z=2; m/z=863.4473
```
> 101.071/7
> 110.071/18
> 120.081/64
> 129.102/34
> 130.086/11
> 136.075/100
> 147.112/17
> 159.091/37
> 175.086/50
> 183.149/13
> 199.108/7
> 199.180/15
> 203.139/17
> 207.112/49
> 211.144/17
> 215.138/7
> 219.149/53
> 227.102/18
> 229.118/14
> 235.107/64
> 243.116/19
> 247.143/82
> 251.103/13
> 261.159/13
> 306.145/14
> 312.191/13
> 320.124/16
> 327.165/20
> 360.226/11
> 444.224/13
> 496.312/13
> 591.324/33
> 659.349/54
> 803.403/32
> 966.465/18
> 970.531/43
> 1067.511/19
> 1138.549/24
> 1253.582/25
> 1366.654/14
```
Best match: VFIIDATYPDYVGPR 0.99
Molecular formula: C82H120N18O23 | Error: +1.5 ppm | Species: Equus caballus | Precursor neutral mass: 1724.880 Da | Stretches of unproven order: V1-F2, P9-D10, Y11-R15
Assignments: 136.075: imm. Y, 247.143: b2, 120.081: imm. F, 219.149: a2, 591.324: y5, 803.403: y7, 1253.582: y11, 1138.549: y10, 1067.511: y9, 966.465: y8, 1366.654: y12, 229.118: int. ID, 261.159: int. FI, 360.226: b3

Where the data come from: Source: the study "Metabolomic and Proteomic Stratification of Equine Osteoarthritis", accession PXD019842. Biological source: Equus caballus. Conditions of this sample: material: synovial fluid; extract: ProteoMiner depleted. The protease here was trypsin. Data were collected on Q Exactive.